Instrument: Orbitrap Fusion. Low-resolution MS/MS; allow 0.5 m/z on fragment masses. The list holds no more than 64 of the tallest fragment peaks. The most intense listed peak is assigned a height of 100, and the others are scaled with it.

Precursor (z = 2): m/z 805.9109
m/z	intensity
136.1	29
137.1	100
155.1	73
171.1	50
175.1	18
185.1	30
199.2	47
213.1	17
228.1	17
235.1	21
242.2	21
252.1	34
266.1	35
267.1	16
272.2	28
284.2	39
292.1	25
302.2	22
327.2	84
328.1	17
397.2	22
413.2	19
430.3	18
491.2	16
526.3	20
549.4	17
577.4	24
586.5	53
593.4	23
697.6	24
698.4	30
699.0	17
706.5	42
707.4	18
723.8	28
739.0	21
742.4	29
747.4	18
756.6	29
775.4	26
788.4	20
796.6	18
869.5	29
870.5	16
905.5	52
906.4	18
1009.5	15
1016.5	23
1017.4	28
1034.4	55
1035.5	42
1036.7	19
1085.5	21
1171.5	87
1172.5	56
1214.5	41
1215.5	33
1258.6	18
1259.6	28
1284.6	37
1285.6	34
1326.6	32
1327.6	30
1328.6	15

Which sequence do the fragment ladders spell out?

Given a precursor m/z of 805.9109 and a charge of 2+, the neutral mass equals 1609.807 Da.

Reading the y ions from the C-terminus, with water plus a proton (19.018) as the start:
y(n) 155.1: +136.1 = a gap of unknown composition
y(n) 284.2: +129.1 = E
y(n) 397.2: +113.0 = L/I
y(n) 526.3: +129.1 = E
y(n) 742.4: +216.1 = a gap that may be D + T, or E + S (this step gives no order)
y(n) 905.5: +163.1 = Y
y(n) 1034.4: +128.9 = E
y(n) 1171.5: +137.1 = H
y(n) 1284.6: +113.1 = L/I
Intact peptide (MH+) less the final y ion: 326.2 = a mass that would fit Y + Y

The b ions, taken from the N-terminus, build up from a proton (1.007):
b2 199.2: +198.2 = a gap that may be P + T, or V + V (this step gives no order)
b3 327.2: +128.0 = K/Q
b5 577.4: +250.2 = a gap that may be H + L/I, or S + Y (this step gives no order)
b6 706.5: +129.1 = E
b7 869.5: +163.0 = Y
b9 1085.5: +216.0 = a gap that may be D + T, or E + S (this step gives no order)
b10 1214.5: +129.0 = E
Delta (MH+ - H2O - last b): 378.3 = a gap of unknown composition

Sequence with mass gaps: (198.2 Da)(K/Q)LHEY(216.0 Da)ELE(136.1 Da). L is written for L/I.

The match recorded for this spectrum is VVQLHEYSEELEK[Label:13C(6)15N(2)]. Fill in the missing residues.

- VV: calculated 198.137, observed 198.2
- SE: calculated 216.075, observed 216.0
- K[Label:13C(6)15N(2)]: calculated 136.109, observed 136.1
Total: 1609.808 Da calculated, 1609.807 Da from the precursor.

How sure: firm, 99%
Peak identities:
mz,ion
136.1,immonium Y
137.1,y1-H2O
155.1,y1
171.1,a2
199.2,b2
266.1,y2-H2O
284.2,y2
327.2,b3
397.2,y3
526.3,y4
549.4,a5
577.4,b5
586.5,y9++
706.5,b6
707.4,b6 isotope
742.4,y6
756.6,y12++
869.5,b7
870.5,b7 isotope
905.5,y7
906.4,y7 isotope
1016.5,y8-H2O
1017.4,y8-NH3
1034.4,y8
1035.5,y8 isotope
1085.5,b9
1171.5,y9
1172.5,y9 isotope
1214.5,b10
1215.5,b10 isotope
1284.6,y10
1285.6,y10 isotope